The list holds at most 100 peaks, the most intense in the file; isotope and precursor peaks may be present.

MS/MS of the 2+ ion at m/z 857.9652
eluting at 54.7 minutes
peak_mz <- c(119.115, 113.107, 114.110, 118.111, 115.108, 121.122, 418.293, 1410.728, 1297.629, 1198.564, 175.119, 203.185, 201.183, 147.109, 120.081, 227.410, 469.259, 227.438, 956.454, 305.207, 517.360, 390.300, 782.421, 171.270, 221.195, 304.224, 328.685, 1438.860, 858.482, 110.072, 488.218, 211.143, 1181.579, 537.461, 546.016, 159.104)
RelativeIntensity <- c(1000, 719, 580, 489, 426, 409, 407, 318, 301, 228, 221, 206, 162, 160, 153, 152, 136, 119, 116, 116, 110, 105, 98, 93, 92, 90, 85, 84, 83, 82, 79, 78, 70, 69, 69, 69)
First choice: (+304.21)-LVNQC(+71.04)ALEFFR
How sure: fair
Close rivals: none found
Interpreted peaks: 119.12 = tag reporter, 113.11 = tag reporter, 114.11 = tag reporter, 118.11 = tag reporter, 115.11 = tag reporter, 121.12 = tag reporter, 418.29 = b1, 1297.63 = y10, 1198.56 = y9, 175.12 = y1, 469.26 = y3, 956.45 = y7, 517.36 = b2, 390.30 = a1, 782.42 = y6, 488.22 = C(+71.04)ALE internal

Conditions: The sample is from Capra hircus. Proteolytic enzyme: trypsin. Which instrument? Q Exactive HF.